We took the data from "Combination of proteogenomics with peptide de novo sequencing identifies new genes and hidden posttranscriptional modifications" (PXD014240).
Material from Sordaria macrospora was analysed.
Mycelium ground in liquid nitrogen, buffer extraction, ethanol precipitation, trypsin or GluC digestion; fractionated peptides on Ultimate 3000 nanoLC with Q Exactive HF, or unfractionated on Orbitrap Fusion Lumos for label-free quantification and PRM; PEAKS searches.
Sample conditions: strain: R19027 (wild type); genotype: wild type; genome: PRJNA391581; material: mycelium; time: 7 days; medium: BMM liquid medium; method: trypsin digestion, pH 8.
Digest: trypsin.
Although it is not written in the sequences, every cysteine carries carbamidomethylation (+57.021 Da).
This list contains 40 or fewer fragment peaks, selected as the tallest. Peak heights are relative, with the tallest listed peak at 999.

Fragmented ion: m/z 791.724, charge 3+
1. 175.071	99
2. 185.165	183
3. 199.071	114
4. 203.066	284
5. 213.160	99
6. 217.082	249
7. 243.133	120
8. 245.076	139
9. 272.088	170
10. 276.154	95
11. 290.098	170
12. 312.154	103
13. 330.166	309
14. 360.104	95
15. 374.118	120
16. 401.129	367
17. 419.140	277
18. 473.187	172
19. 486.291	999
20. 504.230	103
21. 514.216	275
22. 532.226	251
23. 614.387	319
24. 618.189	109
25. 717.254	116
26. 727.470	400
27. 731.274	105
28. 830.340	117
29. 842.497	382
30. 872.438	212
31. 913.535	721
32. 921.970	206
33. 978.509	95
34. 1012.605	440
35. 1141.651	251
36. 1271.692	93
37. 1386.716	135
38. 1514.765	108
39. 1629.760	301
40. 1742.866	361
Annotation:
486.29,y(4)+
913.54,y(8)+
1012.61,y(9)+
727.47,y(6)+
842.50,y(7)+
401.13,b(4)-H2O+
1742.87,y(15)+
614.39,y(5)+
330.17,int(SEL)
203.07,b(2)+
419.14,b(4)+
514.22,b(5)-H2O+
532.23,b(5)+
1141.65,y(10)+
217.08,int(SE)
185.17,int(LV-CO)
473.19,int(LDED)
290.10,b(3)+
272.09,b(3)-H2O+
245.08,int(DE)
374.12,int(EDE)
243.13,int(EL)
199.07,int(SE-H2O)
1514.77,y(13)+
504.23,a(5)+
312.15,int(SEL-H2O)
175.07,a(2)+
213.16,int(LV)
360.10,int(DED)
276.15,y(2)+
Possible peptides:
  SDSELVLDEDEEVADIKPLEK 99%
Molecular formula: C101H165N23O42 | Monoisotopic mass: 2372.1482 Da | Explained intensity: 84% | Bonds covered: 14 of 20 | From protein: UDP-glucose:glycoprotein glucosyltransferase (SMACR_03536, A0A8S9A3Y6) | Protein's organism: Sordaria macrospora | Measured neutral mass: 2372.150 Da | Order not shown by the fragments: S1-D2, L7-D8, E9-E11, P18-L19, E20-K21